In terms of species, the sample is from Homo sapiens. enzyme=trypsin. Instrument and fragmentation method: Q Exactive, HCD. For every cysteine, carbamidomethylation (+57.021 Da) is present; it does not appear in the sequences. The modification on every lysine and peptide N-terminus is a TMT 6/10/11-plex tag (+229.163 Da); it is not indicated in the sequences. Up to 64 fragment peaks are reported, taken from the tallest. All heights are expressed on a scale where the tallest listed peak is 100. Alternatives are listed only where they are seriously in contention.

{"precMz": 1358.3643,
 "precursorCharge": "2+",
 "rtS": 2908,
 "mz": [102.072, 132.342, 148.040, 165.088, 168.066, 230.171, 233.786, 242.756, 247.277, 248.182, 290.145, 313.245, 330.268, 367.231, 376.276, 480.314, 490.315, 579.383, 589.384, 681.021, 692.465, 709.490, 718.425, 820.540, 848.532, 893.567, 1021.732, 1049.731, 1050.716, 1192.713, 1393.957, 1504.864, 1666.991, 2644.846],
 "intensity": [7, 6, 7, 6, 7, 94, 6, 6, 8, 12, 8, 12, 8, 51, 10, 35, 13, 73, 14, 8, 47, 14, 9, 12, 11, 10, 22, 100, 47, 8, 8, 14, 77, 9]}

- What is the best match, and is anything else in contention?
  HIVLKPPTIVTQVIEVNK (99%)

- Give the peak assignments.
  1049.731: b5, 230.171: intact tag, 1666.991: y13, 579.383: b3, 367.231: b1, 692.465: b4, 480.314: b2, 1021.732: a5, 589.384: y3, 490.315: y2, 820.540: b11-H2O++, 376.276: y1, 893.567: b12++, 718.425: y4

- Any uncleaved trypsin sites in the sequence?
  None present.

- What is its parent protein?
  Collagen alpha-3(VI) chain (COL6A3, P12111), residues 426 to 443.

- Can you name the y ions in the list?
  y1, y2, y3, y4 and y13.